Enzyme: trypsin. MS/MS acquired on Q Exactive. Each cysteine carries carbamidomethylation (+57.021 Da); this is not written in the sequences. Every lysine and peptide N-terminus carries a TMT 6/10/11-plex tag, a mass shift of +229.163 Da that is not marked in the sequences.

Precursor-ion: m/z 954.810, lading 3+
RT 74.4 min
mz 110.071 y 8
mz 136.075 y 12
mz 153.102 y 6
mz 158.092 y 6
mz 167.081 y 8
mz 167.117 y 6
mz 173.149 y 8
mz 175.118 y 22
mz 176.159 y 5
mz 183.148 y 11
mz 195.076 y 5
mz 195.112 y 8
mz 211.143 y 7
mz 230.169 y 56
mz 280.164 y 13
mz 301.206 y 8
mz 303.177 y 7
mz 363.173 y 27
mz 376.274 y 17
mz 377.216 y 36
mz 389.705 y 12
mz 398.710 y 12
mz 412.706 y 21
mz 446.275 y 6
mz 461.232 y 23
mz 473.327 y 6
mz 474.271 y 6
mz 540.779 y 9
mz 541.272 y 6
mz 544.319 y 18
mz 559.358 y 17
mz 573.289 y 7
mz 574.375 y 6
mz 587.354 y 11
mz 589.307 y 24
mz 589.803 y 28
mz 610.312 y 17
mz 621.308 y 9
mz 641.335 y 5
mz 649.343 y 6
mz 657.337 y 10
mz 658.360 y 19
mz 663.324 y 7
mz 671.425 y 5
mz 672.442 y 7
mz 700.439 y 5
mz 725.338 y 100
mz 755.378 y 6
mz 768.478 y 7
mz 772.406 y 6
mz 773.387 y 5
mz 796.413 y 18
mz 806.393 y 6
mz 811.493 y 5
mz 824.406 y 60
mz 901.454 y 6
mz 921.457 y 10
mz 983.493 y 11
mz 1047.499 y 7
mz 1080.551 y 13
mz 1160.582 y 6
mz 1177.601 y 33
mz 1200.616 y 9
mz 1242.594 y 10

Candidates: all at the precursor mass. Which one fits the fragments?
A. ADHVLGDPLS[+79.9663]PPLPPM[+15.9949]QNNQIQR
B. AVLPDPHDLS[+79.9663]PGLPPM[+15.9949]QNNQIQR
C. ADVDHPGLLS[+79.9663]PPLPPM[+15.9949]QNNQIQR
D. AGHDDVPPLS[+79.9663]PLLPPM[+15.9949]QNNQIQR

Choice D (AGHDDVPPLS[+79.9663]PLLPPM[+15.9949]QNNQIQR). Ion matches (b and y): 8 for A, 8 for B, 10 for C and 15 for D.

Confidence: 99%
Explained peaks:
- imm(H), 110.071
- y(1)-17, 158.092
- internal-PP-28, 167.117
- y(1), 175.118
- internal-PL-28, 183.148
- internal-PP, 195.112
- internal-PL, 211.143
- intact tag, 230.169
- b(1), 301.206
- y(2), 303.177
- b(5)^2, 363.173
- b(6)^2, 412.706
- b(7)^2, 461.232
- y(4), 544.319
- y(10)-64^2, 589.307
- y(10)-64^2+i, 589.803
- b(4), 610.312
- y(10)^2, 621.308
- y(5)-17, 641.335
- b(11)-98^2, 649.343
- y(5), 658.360
- b(5), 725.338
- y(6)-17, 755.378
- y(6), 772.406
- a(6), 796.413
- b(6)-18, 806.393
- b(6), 824.406
- b(7), 921.457
- y(8)-64, 983.493
- y(8), 1047.499
- y(9)-64, 1080.551
- y(10)-64, 1177.601
- b(10)-98, 1200.616